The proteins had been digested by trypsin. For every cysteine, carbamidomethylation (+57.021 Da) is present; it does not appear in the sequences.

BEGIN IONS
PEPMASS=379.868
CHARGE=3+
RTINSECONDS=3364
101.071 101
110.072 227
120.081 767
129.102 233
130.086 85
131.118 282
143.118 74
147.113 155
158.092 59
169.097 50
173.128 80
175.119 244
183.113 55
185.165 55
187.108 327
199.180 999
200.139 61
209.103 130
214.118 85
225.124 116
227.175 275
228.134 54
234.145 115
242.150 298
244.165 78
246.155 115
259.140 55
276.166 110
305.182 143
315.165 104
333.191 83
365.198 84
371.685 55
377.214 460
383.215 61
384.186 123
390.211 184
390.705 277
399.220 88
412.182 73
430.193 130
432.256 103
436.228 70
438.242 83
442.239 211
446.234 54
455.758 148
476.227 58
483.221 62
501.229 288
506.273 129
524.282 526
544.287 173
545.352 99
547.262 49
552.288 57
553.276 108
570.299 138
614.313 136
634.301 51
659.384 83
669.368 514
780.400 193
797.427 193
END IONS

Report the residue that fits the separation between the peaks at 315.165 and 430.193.
Spacing 115.028 -> aspartate (D), residue mass 115.027.

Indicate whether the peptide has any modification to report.
No, there is none to report.

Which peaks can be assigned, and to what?
120.081: immonium F
158.092: y1-NH3
169.097: b2-NH3
175.119: y1
259.140: y2-NH3
276.166: y2
315.165: b3
377.214: y3
412.182: b4-H2O
430.193: b4
483.221: b5-H2O
501.229: b5
506.273: y4-H2O
524.282: y4
614.313: b6

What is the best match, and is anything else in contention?
KGEDALFTTR
Estimated probability: 99%
Alternatives: none close